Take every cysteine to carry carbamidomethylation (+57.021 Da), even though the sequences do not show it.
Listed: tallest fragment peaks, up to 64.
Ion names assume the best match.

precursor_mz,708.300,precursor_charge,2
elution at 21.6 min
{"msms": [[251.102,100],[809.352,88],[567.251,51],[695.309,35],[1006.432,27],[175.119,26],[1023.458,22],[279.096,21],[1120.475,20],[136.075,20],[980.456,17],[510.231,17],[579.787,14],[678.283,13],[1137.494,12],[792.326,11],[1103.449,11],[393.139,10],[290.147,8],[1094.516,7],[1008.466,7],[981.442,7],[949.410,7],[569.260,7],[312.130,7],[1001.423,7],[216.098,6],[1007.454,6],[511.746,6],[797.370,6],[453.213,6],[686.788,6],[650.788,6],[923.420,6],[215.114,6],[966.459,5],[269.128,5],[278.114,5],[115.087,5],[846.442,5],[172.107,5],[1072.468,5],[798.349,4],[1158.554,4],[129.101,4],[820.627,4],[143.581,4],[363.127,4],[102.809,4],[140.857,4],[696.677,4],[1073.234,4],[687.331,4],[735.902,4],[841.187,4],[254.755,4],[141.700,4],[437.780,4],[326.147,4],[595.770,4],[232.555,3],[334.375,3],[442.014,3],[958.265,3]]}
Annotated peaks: a2 = 251.102 | y7 = 809.352 | y5 = 567.251 | y6 = 695.309 | y9-17 = 1006.432 | y1 = 175.119 | y9 = 1023.458 | b2 = 279.096 | y10-17 = 1120.475 | imm(Y) = 136.075 | y4 = 510.231 | y6-17 = 678.283 | y10 = 1137.494 | y7-17 = 792.326 | b3 = 393.139 | y2 = 290.147 | y8-17 = 949.410 | y10^2 = 569.260 | y3 = 453.213 | y11^2 = 650.788 | GR(cit) internal = 215.114 | YN internal = 278.114
Potential peptides:
1. DYNGR(cit)NQGGYDR: 0.95
Theoretical neutral mass: 1414.5862 Da
Share of listed intensity explained: 69%
Protein: RNA-binding protein 3 (RBM3, P98179)
Protein's organism: Homo sapiens
Precursor neutral mass: 1414.585 Da
Stretches of unproven order: G4-R5

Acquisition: Sampled organism(s): Homo sapiens. The peptides come from proteins digested with trypsin. Fragmentation was done with HCD.